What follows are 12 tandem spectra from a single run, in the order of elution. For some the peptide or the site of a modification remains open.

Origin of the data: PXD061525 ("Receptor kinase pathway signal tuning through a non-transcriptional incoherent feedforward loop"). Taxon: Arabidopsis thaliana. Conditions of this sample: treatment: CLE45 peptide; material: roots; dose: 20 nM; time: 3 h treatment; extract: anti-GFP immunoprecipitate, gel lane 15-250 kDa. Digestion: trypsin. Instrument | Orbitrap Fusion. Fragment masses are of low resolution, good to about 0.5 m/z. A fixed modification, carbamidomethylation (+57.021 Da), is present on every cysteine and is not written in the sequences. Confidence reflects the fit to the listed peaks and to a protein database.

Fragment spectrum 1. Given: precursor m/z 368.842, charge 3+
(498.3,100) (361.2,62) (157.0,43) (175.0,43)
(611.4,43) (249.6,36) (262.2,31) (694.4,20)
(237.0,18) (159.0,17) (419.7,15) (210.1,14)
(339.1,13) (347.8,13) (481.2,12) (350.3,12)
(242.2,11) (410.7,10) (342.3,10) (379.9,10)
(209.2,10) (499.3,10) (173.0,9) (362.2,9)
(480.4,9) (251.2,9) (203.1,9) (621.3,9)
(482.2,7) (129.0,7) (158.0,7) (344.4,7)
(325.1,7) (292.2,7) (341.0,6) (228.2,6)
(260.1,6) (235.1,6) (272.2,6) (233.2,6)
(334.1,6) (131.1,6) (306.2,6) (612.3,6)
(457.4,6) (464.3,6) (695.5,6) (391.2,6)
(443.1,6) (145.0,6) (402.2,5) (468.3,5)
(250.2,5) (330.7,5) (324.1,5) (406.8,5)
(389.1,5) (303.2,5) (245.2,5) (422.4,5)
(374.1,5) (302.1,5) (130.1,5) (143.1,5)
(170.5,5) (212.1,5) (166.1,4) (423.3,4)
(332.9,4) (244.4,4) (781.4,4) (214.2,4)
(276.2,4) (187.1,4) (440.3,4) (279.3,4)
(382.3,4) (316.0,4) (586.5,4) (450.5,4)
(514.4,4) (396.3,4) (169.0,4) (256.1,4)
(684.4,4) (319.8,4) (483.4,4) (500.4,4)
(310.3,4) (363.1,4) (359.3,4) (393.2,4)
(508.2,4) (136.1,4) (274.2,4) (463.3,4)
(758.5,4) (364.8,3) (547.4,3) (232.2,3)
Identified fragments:
- 157.0: y(1)-H2O+
- 175.0: y(1)+ or a(2)+
- 203.1: b(2)+
- 249.6: y(4)++
- 260.1: b(3)+
- 262.2: y(2)+
- 361.2: y(3)+
- 362.2: y(3)+ M+1
- 379.9: y(6)++
- 480.4: y(4)-H2O+
- 481.2: y(4)-NH3+
- 498.3: y(4)+
- 499.3: y(4)+ M+1
- 611.4: y(5)+
- 612.3: y(5)+ M+1
Putative peptide: SDGSM(ox)IHVSR (99%)
Bond coverage: 7 of 9
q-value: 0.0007

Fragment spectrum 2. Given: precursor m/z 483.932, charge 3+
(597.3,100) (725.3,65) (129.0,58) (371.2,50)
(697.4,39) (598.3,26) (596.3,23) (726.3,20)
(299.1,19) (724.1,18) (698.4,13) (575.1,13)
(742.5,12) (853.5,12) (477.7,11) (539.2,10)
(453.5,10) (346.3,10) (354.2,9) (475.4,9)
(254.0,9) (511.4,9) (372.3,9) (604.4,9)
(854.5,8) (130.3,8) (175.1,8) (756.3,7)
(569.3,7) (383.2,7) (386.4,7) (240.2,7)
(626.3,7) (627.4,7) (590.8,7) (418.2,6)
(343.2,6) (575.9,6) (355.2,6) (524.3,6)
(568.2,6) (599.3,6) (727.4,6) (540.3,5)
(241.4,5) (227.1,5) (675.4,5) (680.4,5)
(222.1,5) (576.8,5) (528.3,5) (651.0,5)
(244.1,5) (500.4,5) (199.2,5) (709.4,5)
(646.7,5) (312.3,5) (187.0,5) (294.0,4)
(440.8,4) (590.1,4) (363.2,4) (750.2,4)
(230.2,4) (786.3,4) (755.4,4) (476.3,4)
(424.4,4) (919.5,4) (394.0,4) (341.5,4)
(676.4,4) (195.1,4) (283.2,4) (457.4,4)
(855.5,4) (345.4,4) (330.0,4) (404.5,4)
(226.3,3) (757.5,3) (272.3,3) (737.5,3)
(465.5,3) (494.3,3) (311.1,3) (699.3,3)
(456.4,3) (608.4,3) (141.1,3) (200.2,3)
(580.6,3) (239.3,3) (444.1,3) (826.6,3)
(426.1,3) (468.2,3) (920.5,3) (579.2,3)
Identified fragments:
- 187.0: b(2)+
- 299.1: b(6)++ or y(5)++
- 354.2: b(7)-H2O++ or y(6)-H2O++
- 371.2: a(4)+
- 597.3: y(5)+ or b(6)+
- 725.3: y(6)+
- 726.3: y(6)+ M+1
- 853.5: b(8)+ or y(7)+
Putative peptide: VSVLVVQQQQQHG (40%)

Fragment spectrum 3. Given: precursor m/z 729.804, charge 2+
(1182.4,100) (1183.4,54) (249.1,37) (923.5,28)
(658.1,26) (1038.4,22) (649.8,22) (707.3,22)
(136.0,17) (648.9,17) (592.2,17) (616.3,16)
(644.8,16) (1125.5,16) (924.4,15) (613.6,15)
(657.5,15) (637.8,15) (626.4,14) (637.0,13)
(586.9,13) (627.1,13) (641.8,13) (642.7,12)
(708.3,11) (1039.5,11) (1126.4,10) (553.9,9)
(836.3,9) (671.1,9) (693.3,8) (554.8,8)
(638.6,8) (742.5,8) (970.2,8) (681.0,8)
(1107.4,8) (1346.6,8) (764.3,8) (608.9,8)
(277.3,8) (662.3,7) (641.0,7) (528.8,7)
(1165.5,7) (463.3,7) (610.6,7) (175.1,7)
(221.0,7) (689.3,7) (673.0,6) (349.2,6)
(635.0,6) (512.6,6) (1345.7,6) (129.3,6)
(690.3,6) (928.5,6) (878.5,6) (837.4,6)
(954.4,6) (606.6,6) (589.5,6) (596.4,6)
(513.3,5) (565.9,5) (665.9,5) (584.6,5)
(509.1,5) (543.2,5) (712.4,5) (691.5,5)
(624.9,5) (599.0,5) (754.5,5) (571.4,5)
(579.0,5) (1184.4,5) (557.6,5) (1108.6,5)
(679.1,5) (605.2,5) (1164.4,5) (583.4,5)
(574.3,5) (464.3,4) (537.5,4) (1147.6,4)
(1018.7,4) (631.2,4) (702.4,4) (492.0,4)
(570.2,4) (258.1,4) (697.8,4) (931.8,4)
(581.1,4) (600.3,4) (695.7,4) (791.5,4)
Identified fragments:
- 136.0: Imm-Y
- 175.1: y(1)+
- 249.1: a(2)+
- 277.3: b(2)+
- 349.2: y(3)+
- 463.3: y(4)+
- 574.3: y(5)-H2O+
- 592.2: y(5)+
- 689.3: y(6)-H2O+
- 707.3: y(6)+
- 708.3: y(6)+ M+1
- 836.3: y(7)+
- 837.4: y(7)+ M+1
- 923.5: y(8)+
- 924.4: y(8)+ M+1
- 1038.4: y(9)+
- 1039.5: y(9)+ M+1
- 1107.4: y(10)-H2O+
- 1125.5: y(10)+
- 1126.4: y(10)+ M+1
- 1164.4: y(11)-H2O+
- 1165.5: y(11)-NH3+
- 1182.4: y(11)+
- 1183.4: y(11)+ M+1
- 1345.7: y(12)+
Putative peptide: LYGSDSEDENSSR (99%)
Bond coverage: 11 of 12
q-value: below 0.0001

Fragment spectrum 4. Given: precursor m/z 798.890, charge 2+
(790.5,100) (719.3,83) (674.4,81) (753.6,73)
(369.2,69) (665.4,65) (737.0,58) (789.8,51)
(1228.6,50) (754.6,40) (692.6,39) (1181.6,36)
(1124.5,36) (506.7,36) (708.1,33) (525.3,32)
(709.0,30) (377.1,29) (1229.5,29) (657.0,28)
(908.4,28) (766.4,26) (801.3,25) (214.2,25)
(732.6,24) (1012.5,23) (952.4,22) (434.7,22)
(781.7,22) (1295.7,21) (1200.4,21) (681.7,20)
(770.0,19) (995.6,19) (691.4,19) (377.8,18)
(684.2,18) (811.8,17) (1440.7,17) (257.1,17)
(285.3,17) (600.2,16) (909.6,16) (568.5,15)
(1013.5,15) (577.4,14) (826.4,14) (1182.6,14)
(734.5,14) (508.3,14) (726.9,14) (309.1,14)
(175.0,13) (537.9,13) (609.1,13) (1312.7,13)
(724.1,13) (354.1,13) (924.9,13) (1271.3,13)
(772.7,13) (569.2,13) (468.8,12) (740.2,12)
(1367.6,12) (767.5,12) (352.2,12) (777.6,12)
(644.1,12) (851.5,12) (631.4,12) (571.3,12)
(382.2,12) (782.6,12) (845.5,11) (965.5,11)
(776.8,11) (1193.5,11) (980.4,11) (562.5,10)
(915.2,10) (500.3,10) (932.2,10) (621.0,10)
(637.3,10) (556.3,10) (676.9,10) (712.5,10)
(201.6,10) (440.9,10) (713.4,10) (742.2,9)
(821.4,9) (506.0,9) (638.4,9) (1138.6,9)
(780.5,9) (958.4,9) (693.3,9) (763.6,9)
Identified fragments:
- 214.2: b(3)+
- 285.3: b(4)+
- 369.2: y(3)+
- 382.2: b(5)-NH3+
- 506.7: y(9)++
- 508.3: y(4)-NH3+
- 525.3: y(4)+
- 657.0: y(12)++
- 692.6: y(13)++
- 753.6: y(6)+
- 754.6: y(6)+ M+1
- 789.8: precursor-H2O++
- 826.4: b(10)-H2O+
- 851.5: y(7)-NH3+
- 1012.5: y(9)+
- 1013.5: y(9)+ M+1
- 1181.6: y(11)-NH3+
- 1182.6: y(11)-NH3+ M+1
- 1228.6: b(13)+
- 1229.5: b(13)+ M+1
- 1295.7: y(12)-NH3+
- 1312.7: y(12)+
Putative peptide: GGVANGESGDVERPPR (99%)
Bond coverage: 6 of 15
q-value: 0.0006
Source protein: RGG repeats nuclear RNA binding protein C (RGGC, Q9LVT8)
Residues: 134-149
Protein's organism: Arabidopsis thaliana

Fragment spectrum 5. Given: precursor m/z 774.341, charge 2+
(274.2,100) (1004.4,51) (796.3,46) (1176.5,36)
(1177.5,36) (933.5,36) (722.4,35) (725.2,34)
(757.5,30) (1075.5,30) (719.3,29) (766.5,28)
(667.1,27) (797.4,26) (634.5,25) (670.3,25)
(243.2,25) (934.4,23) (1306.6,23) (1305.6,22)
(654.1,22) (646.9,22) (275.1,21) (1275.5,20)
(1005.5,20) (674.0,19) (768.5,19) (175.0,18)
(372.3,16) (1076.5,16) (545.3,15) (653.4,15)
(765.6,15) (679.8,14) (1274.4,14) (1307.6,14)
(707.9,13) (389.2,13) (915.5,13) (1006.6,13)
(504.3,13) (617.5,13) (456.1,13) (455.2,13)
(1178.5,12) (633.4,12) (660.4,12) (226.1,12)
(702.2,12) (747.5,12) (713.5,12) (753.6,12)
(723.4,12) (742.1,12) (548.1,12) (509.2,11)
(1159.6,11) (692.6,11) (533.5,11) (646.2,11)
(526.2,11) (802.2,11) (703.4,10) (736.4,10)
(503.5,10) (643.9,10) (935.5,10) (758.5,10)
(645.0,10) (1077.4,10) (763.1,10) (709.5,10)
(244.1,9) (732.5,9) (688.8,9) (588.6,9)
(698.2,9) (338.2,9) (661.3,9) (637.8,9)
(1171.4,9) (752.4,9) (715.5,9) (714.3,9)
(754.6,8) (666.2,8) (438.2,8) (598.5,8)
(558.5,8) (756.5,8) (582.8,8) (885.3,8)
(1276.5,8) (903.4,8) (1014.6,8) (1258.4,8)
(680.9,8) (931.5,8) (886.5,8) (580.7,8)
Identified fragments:
- 175.0: y(1)+
- 226.1: b(2)-NH3+
- 243.2: b(2)+
- 274.2: y(2)+
- 389.2: y(3)+
- 455.2: b(4)-H2O+
- 456.1: b(4)-NH3+
- 504.3: y(4)+
- 526.2: b(5)-H2O+
- 633.4: y(5)+
- 653.4: y(11)++
- 752.4: b(7)+
- 765.6: precursor-H2O++
- 796.3: y(6)+
- 797.4: y(6)+ M+1
- 933.5: y(7)+
- 934.4: y(7)+ M+1
- 1004.4: y(8)+
- 1005.5: y(8)+ M+1
- 1075.5: y(9)+
- 1076.5: y(9)+ M+1
- 1159.6: b(10)+ or y(10)-NH3+
- 1176.5: y(10)+
- 1274.4: b(11)+
- 1305.6: y(11)+
- 1306.6: y(11)+ M+1
Putative peptide: NQETAAHYEDDVR (99%)
Bond coverage: 11 of 12
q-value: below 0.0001

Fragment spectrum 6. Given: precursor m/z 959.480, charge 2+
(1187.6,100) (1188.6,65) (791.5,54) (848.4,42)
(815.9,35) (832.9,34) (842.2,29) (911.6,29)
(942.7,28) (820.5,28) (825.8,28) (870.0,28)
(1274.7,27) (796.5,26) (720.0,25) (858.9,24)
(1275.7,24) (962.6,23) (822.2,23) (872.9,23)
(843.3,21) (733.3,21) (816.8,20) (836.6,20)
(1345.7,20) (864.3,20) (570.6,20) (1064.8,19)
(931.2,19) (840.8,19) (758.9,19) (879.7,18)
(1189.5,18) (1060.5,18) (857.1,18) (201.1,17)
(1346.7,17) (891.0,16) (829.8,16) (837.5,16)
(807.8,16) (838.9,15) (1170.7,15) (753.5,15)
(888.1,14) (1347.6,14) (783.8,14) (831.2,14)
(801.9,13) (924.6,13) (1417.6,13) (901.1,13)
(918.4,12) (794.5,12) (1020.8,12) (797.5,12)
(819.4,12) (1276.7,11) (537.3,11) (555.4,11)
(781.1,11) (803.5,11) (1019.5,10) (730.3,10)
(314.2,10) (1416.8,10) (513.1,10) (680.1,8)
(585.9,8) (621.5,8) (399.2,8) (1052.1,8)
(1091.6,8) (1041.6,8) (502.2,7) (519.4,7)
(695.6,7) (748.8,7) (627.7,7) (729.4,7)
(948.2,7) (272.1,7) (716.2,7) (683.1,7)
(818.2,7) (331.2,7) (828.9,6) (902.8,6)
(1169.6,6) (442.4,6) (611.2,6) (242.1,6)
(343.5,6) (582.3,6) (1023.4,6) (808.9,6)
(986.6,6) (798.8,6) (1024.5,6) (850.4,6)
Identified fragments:
- 201.1: b(2)+
- 314.2: b(3)+
- 519.4: y(5)+
- 555.4: b(6)-H2O+
- 986.6: b(11)+
- 1019.5: y(10)+
- 1169.6: y(12)-H2O+
- 1170.7: y(12)-NH3+
- 1187.6: y(12)+
- 1188.6: y(12)+ M+1
- 1274.7: y(13)+
- 1275.7: y(13)+ M+1
- 1345.7: y(14)+
- 1346.7: y(14)+ M+1
- 1416.8: y(15)+
Putative peptide: AELSTAASPASNGNQATTVK (90%)
Bond coverage: 9 of 19
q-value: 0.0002

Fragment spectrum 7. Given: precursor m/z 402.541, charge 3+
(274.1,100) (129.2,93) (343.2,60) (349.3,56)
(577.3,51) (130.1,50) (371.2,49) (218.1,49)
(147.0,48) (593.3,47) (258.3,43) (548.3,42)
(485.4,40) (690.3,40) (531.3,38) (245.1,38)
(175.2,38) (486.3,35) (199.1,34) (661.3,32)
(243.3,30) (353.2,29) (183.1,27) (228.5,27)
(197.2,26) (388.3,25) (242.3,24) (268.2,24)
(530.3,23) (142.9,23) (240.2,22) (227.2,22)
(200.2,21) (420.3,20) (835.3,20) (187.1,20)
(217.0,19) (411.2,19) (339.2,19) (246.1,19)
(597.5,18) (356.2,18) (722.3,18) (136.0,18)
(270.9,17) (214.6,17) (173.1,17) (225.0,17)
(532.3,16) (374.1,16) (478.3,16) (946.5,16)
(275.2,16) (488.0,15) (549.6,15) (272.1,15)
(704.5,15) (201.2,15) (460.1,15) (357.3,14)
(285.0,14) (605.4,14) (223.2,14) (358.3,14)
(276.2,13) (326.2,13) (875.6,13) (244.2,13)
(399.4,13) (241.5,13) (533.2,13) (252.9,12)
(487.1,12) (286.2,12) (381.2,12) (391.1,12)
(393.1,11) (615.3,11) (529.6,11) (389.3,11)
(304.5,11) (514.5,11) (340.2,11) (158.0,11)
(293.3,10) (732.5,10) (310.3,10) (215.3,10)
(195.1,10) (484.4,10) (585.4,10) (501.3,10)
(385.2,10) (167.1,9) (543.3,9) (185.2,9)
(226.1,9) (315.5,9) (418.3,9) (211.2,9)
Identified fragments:
- 129.2: y(1)-H2O+
- 147.0: y(1)+
- 175.2: y(3)++
- 218.1: y(2)+
- 242.3: b(2)+
- 343.2: a(3)+
- 349.3: y(3)+
- 371.2: b(3)+
- 418.3: y(7)++
- 478.3: y(4)+
- 484.4: b(4)+
- 530.3: b(9)++
- 593.3: y(5)+
- 722.3: y(6)+
- 835.3: y(7)+
Putative peptide: IKEIEDEMAK (99%)
Bond coverage: 8 of 9
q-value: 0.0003
Source protein: Developmentally-regulated G-protein 3 (DRG3, Q9SVA6)
Residues: 8-17
Protein's organism: Arabidopsis thaliana

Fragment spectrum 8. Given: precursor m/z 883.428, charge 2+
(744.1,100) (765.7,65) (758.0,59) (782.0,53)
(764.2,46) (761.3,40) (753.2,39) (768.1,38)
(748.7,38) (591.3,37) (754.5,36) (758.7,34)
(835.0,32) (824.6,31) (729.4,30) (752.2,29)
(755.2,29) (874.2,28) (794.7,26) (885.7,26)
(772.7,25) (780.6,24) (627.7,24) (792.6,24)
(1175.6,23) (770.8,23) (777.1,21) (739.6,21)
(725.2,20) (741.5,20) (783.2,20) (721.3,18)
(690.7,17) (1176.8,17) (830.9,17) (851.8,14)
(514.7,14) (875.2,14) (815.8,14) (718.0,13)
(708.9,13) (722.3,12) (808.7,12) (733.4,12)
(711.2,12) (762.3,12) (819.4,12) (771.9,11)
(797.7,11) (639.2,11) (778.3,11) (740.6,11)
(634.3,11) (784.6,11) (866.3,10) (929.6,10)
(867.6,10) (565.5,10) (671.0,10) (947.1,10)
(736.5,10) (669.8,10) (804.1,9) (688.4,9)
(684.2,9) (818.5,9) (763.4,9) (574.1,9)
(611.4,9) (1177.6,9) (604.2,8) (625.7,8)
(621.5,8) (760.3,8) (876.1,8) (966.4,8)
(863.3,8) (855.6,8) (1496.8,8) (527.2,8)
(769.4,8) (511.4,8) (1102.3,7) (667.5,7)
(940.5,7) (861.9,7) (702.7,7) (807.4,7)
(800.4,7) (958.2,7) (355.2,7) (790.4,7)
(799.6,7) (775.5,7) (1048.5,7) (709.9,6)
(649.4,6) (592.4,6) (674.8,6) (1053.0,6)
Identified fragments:
- 527.2: b(4)+
- 591.3: y(5)+
- 592.4: y(5)+ M+1
- 748.7: y(13)++
- 753.2: b(13)++
- 800.4: b(7)+
- 819.4: y(7)+
- 929.6: b(8)-H2O+
- 966.4: y(8)+
- 1175.6: b(10)+
- 1176.8: b(10)+ M+1
- 1496.8: y(13)+
Putative peptide: LRQEGSEFLDNQSSR (99%)
Bond coverage: 6 of 14
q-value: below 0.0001

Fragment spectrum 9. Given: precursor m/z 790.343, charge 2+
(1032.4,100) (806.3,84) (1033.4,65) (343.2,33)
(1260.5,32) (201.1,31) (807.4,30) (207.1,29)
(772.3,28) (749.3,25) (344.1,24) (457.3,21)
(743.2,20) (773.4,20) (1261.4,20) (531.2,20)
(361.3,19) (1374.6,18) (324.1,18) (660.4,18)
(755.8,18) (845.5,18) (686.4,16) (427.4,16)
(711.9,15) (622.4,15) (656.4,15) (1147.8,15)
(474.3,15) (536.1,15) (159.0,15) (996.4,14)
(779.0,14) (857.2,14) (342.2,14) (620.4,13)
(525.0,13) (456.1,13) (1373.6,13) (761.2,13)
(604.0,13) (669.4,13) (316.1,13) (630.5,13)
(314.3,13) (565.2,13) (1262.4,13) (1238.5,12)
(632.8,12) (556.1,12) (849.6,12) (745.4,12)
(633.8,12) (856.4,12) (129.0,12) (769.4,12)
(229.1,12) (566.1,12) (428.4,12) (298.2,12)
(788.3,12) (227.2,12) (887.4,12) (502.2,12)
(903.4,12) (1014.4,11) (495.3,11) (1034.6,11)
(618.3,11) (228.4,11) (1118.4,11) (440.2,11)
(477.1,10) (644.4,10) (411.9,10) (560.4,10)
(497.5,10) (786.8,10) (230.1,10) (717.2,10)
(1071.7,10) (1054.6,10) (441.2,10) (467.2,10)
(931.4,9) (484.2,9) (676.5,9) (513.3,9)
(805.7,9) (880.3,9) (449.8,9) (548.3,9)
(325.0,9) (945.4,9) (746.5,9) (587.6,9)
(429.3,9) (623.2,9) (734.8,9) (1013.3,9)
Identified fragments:
- 207.1: y(2)+
- 548.3: y(5)+
- 604.0: b(6)+
- 788.3: b(8)-H2O+
- 806.3: b(8)+
- 807.4: b(8)+ M+1
- 903.4: b(9)+
- 1014.4: b(10)-H2O+
- 1032.4: b(10)+
- 1033.4: b(10)+ M+1
- 1260.5: b(12)+
- 1261.4: b(12)+ M+1
- 1373.6: b(13)+
Putative peptide: KSADDSSDPEPMITS (99%)
Bond coverage: 6 of 14
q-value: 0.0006
Source protein: COP9 signalosome complex subunit 5a (CSN5A, Q8LAZ7)
Residues: 343-357
Protein's organism: Arabidopsis thaliana

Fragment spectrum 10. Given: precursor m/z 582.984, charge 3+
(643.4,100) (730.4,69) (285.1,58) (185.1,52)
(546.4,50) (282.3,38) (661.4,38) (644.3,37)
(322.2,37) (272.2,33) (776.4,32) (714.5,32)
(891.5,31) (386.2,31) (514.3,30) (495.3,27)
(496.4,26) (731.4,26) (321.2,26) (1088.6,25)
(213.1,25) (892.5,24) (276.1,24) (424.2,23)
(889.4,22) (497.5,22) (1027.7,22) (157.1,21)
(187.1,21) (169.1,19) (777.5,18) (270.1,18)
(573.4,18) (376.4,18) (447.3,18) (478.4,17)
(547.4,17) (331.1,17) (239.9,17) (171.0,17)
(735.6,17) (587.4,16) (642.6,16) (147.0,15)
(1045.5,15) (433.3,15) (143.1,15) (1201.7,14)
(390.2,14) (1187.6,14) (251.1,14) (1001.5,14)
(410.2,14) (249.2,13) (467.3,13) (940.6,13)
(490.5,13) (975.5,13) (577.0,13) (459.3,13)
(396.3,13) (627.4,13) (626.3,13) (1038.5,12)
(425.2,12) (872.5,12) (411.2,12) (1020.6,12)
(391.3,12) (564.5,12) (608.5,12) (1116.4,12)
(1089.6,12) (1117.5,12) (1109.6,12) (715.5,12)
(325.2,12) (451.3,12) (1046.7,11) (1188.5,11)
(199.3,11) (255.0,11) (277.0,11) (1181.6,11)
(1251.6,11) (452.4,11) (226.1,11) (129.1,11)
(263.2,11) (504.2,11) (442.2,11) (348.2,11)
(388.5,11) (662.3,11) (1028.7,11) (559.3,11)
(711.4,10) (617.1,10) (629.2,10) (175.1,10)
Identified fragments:
- 157.1: y(1)-H2O+
- 171.0: b(2)+
- 175.1: y(1)+
- 270.1: b(3)+
- 322.2: y(6)++
- 433.3: b(4)+
- 459.3: y(4)+
- 546.4: y(5)+ or b(5)+
- 626.3: y(6)-NH3+
- 643.4: y(6)+
- 644.3: y(6)+ M+1
- 730.4: y(7)+
- 731.4: y(7)+ M+1
- 1001.5: y(10)+
- 1088.6: y(11)+
- 1089.6: y(11)+ M+1
- 1201.7: y(12)+ or b(12)+
Putative peptide: AVVYLISDGVSPSNIGR (99%)
Bond coverage: 9 of 16
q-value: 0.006

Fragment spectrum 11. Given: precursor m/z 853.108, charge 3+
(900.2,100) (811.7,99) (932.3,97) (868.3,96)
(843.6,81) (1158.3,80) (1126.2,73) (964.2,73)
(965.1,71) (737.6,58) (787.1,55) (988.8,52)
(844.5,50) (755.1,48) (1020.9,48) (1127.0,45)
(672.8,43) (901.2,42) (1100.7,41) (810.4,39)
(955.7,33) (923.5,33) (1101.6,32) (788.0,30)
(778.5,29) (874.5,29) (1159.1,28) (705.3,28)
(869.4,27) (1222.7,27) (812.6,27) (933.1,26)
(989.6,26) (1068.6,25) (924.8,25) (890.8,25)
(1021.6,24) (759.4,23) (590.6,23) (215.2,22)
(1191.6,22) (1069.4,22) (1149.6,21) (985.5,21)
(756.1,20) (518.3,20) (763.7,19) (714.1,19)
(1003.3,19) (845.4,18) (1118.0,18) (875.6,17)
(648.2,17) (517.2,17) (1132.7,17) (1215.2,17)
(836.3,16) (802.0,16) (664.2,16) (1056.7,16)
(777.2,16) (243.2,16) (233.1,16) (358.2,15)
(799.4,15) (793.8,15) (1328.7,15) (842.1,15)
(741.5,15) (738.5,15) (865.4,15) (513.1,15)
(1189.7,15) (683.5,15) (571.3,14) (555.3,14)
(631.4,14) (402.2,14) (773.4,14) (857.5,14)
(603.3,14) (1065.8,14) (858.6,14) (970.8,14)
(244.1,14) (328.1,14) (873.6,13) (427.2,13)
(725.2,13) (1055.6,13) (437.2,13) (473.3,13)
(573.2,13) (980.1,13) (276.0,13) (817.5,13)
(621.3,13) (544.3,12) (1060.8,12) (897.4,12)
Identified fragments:
- 215.2: a(2)+
- 243.2: b(2)+
- 358.2: b(3)+
- 518.3: b(4)+
- 631.4: b(5)+ or y(6)-NH3+
- 648.2: y(6)+
- 672.8: y(12)++
- 737.6: y(13)++
- 759.4: b(6)+ or y(7)-H2O+
- 777.2: y(7)+
- 787.1: y(14)++
- 843.6: y(15)++
- 874.5: y(8)+
- 875.6: y(8)+ M+1
- 900.2: y(16)++
- 955.7: b(16)++
- 964.2: y(17)++
- 985.5: b(8)+
- 1020.9: y(18)++
- 1100.7: y(19)++
- 1158.3: y(20)++
- 1222.7: y(21)++
Putative peptide: LEDCLQLLVESNRIPEAALM(ox)AR (99%)
Bond coverage: 13 of 21
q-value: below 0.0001

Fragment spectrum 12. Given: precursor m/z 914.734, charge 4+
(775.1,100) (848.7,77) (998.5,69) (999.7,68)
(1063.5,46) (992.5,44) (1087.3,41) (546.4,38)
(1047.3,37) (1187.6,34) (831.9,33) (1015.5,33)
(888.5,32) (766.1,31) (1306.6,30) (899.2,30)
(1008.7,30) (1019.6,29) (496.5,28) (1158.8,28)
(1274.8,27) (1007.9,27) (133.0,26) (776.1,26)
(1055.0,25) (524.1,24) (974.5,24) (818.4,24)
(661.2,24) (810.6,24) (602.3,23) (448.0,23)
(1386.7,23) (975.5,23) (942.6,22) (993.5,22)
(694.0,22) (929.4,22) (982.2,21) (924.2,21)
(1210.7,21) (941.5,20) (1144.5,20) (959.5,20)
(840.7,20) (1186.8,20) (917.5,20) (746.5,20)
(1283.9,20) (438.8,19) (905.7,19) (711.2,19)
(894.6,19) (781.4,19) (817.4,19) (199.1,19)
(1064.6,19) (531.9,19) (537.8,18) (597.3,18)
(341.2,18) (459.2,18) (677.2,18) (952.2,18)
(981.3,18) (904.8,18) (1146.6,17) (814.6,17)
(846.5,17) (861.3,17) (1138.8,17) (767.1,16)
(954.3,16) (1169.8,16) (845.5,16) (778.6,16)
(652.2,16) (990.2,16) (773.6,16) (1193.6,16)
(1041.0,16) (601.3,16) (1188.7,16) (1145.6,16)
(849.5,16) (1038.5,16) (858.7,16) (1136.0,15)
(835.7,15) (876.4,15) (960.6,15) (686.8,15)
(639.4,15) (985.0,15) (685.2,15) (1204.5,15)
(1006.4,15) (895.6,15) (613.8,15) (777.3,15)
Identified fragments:
- 448.0: b(8)++
- 496.5: b(9)++
- 602.3: y(5)+
- 694.0: y(12)++
- 775.1: b(14)++
- 831.9: b(15)++
- 845.5: y(7)+
- 848.7: y(15)++
- 876.4: b(8)-H2O+
- 894.6: b(8)+
- 941.5: y(17)++
- 974.5: y(8)+
- 981.3: b(18)++
- 998.5: y(18)++
- 1055.0: y(19)++
- 1087.3: y(9)+
- 1136.0: b(21)++
- 1158.8: y(10)+
- 1169.8: y(21)++
- 1283.9: y(23)++
- 1386.7: y(12)+
Putative peptide: KQEVHTNGPVLDDDILADPLVIDAIENEKVVEK (50%); alternatively KQEVHTNGPVLDDDIIADPLVIDAIENEKVVEK (50%)
I/L variants: identical fragment masses.